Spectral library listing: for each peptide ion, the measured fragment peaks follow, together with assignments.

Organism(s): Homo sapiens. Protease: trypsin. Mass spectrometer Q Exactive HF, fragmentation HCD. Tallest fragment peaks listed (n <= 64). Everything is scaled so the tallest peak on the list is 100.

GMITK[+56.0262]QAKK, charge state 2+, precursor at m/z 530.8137
    (75.056 4.5)
    (84.045 4.6) immonium Q-17
    (84.082 33.6) immonium K-17
    (86.097 100.0) immonium L/I
    (101.071 5.1) immonium Q
    (113.072 54.4)
    (129.103 25.9) y1-18
    (130.087 12.7) y1-17
    (132.081 4.9)
    (136.077 10.0)
    (140.108 38.3)
    (147.113 31.1) y1
    (157.133 4.6)
    (158.093 4.7)
    (159.092 25.8)
    (161.075 48.0) a2
    (170.061 32.3)
    (175.120 20.7)
    (186.088 11.2)
    (187.088 3.9)
    (187.144 4.3) int IT-28
    (189.070 37.4) b2
    (204.113 4.5)
    (215.139 9.2) int IT
    (217.137 4.7)
    (223.109 6.0)
    (275.209 10.1) y2
    (286.177 7.9) int TK[+56.0262]
    (298.119 6.7)
    (302.155 7.7) b3
    (303.229 5.3)
    (313.189 7.0) int K[+56.0262]Q
    (328.199 5.1) int QAK
    (346.245 9.1) y3
    (349.184 13.0)
    (380.241 15.1) y6^2
    (388.255 8.7)
    (414.236 7.7) int TK[+56.0262]Q
    (427.776 5.2) y7-18^2
    (432.220 9.5)
    (436.783 34.0) y7^2
    (474.304 10.5) y4
    (485.274 8.2) int TK[+56.0262]QA
    (499.301 18.2)
    (502.302 9.2) y8^2
    (514.226 4.6)
    (521.252 4.3)
    (521.799 5.0)
    (522.281 15.0)
    (614.320 7.6)
    (624.368 10.7)
    (632.333 4.7)
    (652.305 5.5)
    (658.427 28.7) y5
    (659.886 6.0)
    (712.404 10.9)
    (741.460 4.5) y6-18
    (743.361 5.8)
    (744.374 4.0)
    (747.353 18.5)
    (759.475 90.1) y6
    (858.383 17.0)
    (872.560 42.6) y7
    (875.414 5.2)
Reliability: high, 90%

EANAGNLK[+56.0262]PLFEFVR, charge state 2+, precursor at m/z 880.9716
    (136.076 6.1)
    (140.107 48.7)
    (155.082 4.3)
    (157.134 4.3)
    (158.093 3.2) y1-17
    (159.093 6.2)
    (169.097 4.4)
    (175.120 14.9) y1
    (183.078 3.3) b2-18
    (186.087 3.4) int AN
    (201.086 3.3) b2
    (227.103 4.8)
    (256.166 5.5)
    (272.175 3.5)
    (282.181 3.7) int K[+56.0262]P
    (297.121 14.6) b3-18
    (299.172 3.1)
    (303.258 10.0)
    (315.131 8.6) b3
    (359.068 3.4)
    (368.159 5.1) b4-18
    (369.250 3.4)
    (412.254 4.2) int NLK[+56.0262]
    (421.253 5.2) y3
    (466.304 4.5)
    (540.208 7.0) b6-17
    (550.299 5.2) y4
    (636.263 3.0)
    (652.308 8.6) b7-18
    (653.300 3.3)
    (697.365 4.4) y5
    (791.450 7.7)
    (810.448 3.4) y6
    (837.463 4.4)
    (837.803 3.4)
    (874.834 6.1)
    (875.164 4.5)
    (875.499 3.8)
    (907.506 100.0) y7
    (912.869 4.8)
    (913.198 7.1)
    (913.512 3.5)
    (973.908 3.7)
    (974.246 6.3)
    (974.564 5.5)
    (997.915 4.7)
    (998.252 8.1)
    (1017.543 4.4)
    (1051.947 4.2)
    (1052.278 5.5)
    (1052.609 4.2)
    (1091.630 31.5) y8
    (1093.620 3.5)
    (1095.622 4.2)
    (1114.554 4.6)
    (1119.614 3.9)
    (1189.618 3.2)
    (1204.713 10.3) y9
    (1211.654 3.8) b11
    (1318.755 5.4) y10
    (1319.736 5.2)
    (1375.777 21.2) y11
    (1446.808 4.5) y12
    (1454.783 3.0)
Reliability: high, 90%

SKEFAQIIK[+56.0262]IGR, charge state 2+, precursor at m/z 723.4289
    (101.071 4.8) immonium Q
    (110.072 11.4)
    (120.081 7.9) immonium F
    (129.103 81.1)
    (136.076 6.3)
    (140.107 100.0)
    (143.118 4.5) int IG-28
    (147.113 6.0)
    (157.134 18.8)
    (171.113 6.0) int IG
    (175.119 32.4) y1
    (197.129 6.8)
    (198.124 6.5) b2-18
    (199.181 16.9) int II-28
    (215.139 5.1)
    (216.135 28.6) b2
    (227.176 11.7) int II
    (228.135 7.2)
    (232.142 15.1) y2
    (242.150 9.4) int QI
    (262.151 8.0)
    (272.168 5.1)
    (282.182 5.8)
    (286.140 5.5)
    (288.203 14.7)
    (298.213 8.1) int IK[+56.0262]
    (299.170 6.4)
    (304.202 26.5)
    (313.186 5.6) int AQI
    (327.167 14.1) b3-18
    (332.197 8.1)
    (345.177 22.4) b3
    (345.225 8.4) y3
    (369.250 5.2)
    (403.234 21.2)
    (433.207 6.5)
    (492.246 7.1) b4
    (529.344 15.1) y4
    (543.307 4.7)
    (616.381 5.0)
    (633.315 5.5)
    (642.432 30.0) y5
    (717.420 7.3)
    (748.348 11.6)
    (755.516 26.0) y6
    (804.430 6.4) b7
    (857.469 10.3)
    (866.534 7.0)
    (875.441 9.2)
    (883.578 35.0) y7
    (901.543 7.3)
    (932.476 17.3)
    (954.613 43.8) y8
    (972.580 7.4)
    (1045.549 17.2)
    (1089.551 10.1)
    (1101.680 47.1) y9
    (1116.594 43.5)
    (1213.712 5.4)
    (1217.629 5.1)
    (1218.648 5.0)
    (1230.725 46.7) y10
    (1263.654 8.8)
    (1277.601 4.8)
Reliability: high, 90%

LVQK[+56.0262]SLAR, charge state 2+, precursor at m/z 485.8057
    (70.066 19.9)
    (72.082 45.7) immonium V
    (74.061 3.1)
    (84.045 10.7) immonium Q-17
    (84.082 27.2)
    (86.097 87.1) immonium L/I
    (86.103 3.4)
    (100.076 3.0)
    (101.072 25.7) immonium Q
    (102.055 3.7)
    (102.092 2.9)
    (120.081 5.0)
    (126.092 4.6)
    (128.071 2.9)
    (129.103 13.0)
    (130.087 4.0)
    (130.098 3.8)
    (140.107 43.6)
    (143.119 12.9)
    (145.098 4.9)
    (147.113 5.4)
    (154.087 4.1)
    (157.134 12.8) int LA-28
    (159.114 3.3)
    (171.113 2.9)
    (173.092 7.2)
    (175.120 19.6) y1
    (185.129 5.9) int LA
    (185.165 100.0) a2
    (200.104 2.9)
    (203.086 2.9)
    (213.161 23.3) b2
    (228.135 6.7) int VQ
    (244.167 7.4)
    (246.157 13.4) y2
    (256.201 3.3)
    (258.171 3.6)
    (296.161 10.2)
    (303.254 9.1)
    (313.188 6.3) int QK[+56.0262]
    (331.143 4.5)
    (341.221 3.9) b3
    (359.240 10.0) y3
    (369.226 5.2)
    (370.725 42.8) y6-18^2
    (379.729 12.5) y6^2
    (383.194 6.8)
    (411.746 9.1)
    (412.254 4.3) int VQK[+56.0262]
    (429.263 5.7) y7^2
    (429.772 3.2)
    (446.274 47.4) y4
    (480.272 5.7)
    (482.312 5.4)
    (630.395 50.2) y5
    (690.415 3.3)
    (700.353 6.1)
    (740.448 8.2) y6-18
    (741.432 19.3) y6-17
    (758.454 99.6) y6
    (799.425 3.8)
    (800.450 4.5)
    (828.454 7.1)
    (857.522 13.1) y7
Reliability: high, 90%

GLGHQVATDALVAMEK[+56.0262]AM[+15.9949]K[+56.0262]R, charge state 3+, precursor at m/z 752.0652
    (157.134 18.6)
    (175.120 58.3) y1
    (213.125 14.0)
    (217.932 14.1)
    (219.151 14.3)
    (247.144 20.0)
    (256.167 35.2)
    (274.120 14.8)
    (282.182 19.5)
    (296.161 20.5)
    (299.172 18.2) int QVA
    (303.224 14.7)
    (303.261 15.4)
    (359.241 16.5) y2
    (402.249 13.8)
    (440.220 21.2) b9^2
    (446.749 21.2)
    (475.738 47.5) b10^2
    (501.320 15.6)
    (506.278 27.7) y3
    (513.317 22.4) y4-64
    (518.283 14.4)
    (532.285 29.4) b11^2
    (577.317 46.1) y4
    (594.329 51.3)
    (595.324 22.4)
    (616.325 15.2)
    (642.358 39.0)
    (651.351 22.8)
    (663.359 18.6) b7
    (680.407 13.7)
    (685.438 15.6)
    (692.372 21.5)
    (697.440 26.1) y5-64
    (743.405 46.6)
    (761.436 44.2) y5
    (826.483 31.5) y6-64
    (827.473 20.3)
    (835.472 31.8)
    (858.434 39.8)
    (879.441 18.4) b9
    (890.478 52.4) y6
    (892.486 36.5)
    (929.476 61.4)
    (945.581 22.4)
    (950.473 95.5) b10
    (957.528 41.1) y7-64
    (963.486 19.6)
    (1006.528 21.8)
    (1011.447 30.3)
    (1021.518 59.0) y7
    (1028.550 100.0)
    (1060.601 16.1)
    (1063.559 97.1) b11
    (1092.562 64.4) y8
    (1127.613 14.9)
    (1147.651 31.2)
    (1162.631 24.1) b12
    (1231.651 20.5)
    (1233.651 23.1) b13
    (1248.703 84.3)
    (1282.601 13.7)
    (1413.675 15.8)
    (1414.651 13.5)
Reliability: high, 90%